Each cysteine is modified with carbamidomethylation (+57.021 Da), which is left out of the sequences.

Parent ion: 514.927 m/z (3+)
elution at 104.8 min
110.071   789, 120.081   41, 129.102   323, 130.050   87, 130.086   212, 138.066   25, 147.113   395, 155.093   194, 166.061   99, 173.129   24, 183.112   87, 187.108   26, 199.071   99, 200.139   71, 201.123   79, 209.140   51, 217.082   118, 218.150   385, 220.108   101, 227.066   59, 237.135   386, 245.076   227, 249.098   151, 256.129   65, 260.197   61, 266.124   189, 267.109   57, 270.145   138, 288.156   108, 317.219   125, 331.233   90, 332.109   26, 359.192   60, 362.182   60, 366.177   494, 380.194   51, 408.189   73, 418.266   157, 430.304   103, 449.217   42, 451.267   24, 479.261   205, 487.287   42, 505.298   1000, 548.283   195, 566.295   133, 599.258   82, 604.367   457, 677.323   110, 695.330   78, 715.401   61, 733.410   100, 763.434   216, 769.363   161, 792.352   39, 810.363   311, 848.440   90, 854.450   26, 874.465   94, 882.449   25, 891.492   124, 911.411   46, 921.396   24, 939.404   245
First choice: VHELSEDEVSSIAK
Conf.: 0.99
Alternatives: none close
Modifications: none; Formula: C65H107N17O26; Monoisotopic mass: 1541.7573 Da; Share of listed intensity explained: 79%; Protein: Small ribosomal subunit protein uS13 (rpsM, P56020); Position in protein: 45-58; Protein's organism: Helicobacter pylori; Residues the ladder does not order: V1-H2
What each peak is: y1 +K 147.113, y2 +A 218.150, y3 +I 331.233, y4 +S 418.266, y5 +S 505.298, y6 +V 604.367, y7 +E 733.410, y8 +D 848.440, b2 +VH 237.135, b3 +E 366.177, b4 +L 479.261, b5 +S 566.295, b6 +E 695.330, b7 +D 810.363, b8 +E 939.404, y1-H2O 129.102, y1-NH3 130.086, y2-H2O 200.139, y2-NH3 201.123, y5-H2O 487.287, y7-H2O 715.401, b5-H2O 548.283, b6-H2O 677.323, b7-H2O 792.352, b8-H2O 921.396, a2 209.140, a4 451.267, a8 911.411, internal-VS 187.108, internal-SE-H2O 199.071, internal-SE 217.082, internal-ED-H2O 227.066, internal-ED 245.076, internal-HE-H2O 249.098, internal-HE 267.109, internal-SSI-H2O 270.145, internal-SSI 288.156, internal-SED 332.109, internal-SSIA 359.192, internal-HEL-H2O 362.182, internal-HEL 380.194, imm(H) 110.071
Another precursor seems to contribute: HQGFEIGLK, charge 2, m/z 514.78; its peaks: y2 260.197, b2 266.124, y3 317.219, y4 430.304, b5 599.258, y7 763.434, b7 769.363, b8 882.449, y8 891.492

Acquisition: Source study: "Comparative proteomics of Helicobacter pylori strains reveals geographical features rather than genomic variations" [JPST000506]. Recorded for this sample: organism: Helicobacter pylori. The protease used was trypsin.